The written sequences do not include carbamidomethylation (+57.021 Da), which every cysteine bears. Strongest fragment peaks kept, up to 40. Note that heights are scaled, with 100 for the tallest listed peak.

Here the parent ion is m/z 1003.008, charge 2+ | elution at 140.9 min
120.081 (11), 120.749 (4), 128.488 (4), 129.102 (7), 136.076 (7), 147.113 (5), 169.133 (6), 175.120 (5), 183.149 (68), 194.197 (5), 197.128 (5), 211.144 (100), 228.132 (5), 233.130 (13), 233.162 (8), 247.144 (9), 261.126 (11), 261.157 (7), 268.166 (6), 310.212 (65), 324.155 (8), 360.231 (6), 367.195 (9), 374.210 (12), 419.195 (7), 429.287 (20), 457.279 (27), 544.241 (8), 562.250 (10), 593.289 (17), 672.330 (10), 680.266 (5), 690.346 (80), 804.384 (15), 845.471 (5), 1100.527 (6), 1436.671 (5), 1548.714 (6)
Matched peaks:
y1+: 147.113
y3+: 367.195
y5+: 593.289
y6+: 690.346
y7+: 804.384
y15+: 1548.714
b2+: 211.144
b3+: 310.212
b4+: 457.279
y1-H2O+: 129.102
y6-H2O+: 672.330
y11-CH4SO+: 1100.527
a2+: 183.149
a4+: 429.287
internal FI-CO: 233.162
internal VF: 247.144
internal FI: 261.157
internal PPE: 324.155
internal PPEGY: 544.241
Imm-F: 120.081
Imm-Y: 136.076
Top hit: PLVFIGDVGM(ox)GVNPPEGYK
ID confidence: 90%
Modified residues: oxidation on M10; Explained intensity: 81%; Bonds covered: 8 of 18; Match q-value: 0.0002; Protein's organism: Proteus mirabilis; Residues the ladder does not order: P1-L2, I5-V12, P15-E16, G17-Y18

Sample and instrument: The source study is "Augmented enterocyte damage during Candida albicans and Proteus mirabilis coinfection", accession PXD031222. Species listed for the study: Candida albicans and Proteus mirabilis HI4320. Sample conditions: strain: HI4320; medium: KBM cell culture medium; treatment: none (unconditioned medium); time: 5 h. Digestion of the proteins employed trypsin. Instrument of acquisition: Q Exactive HF.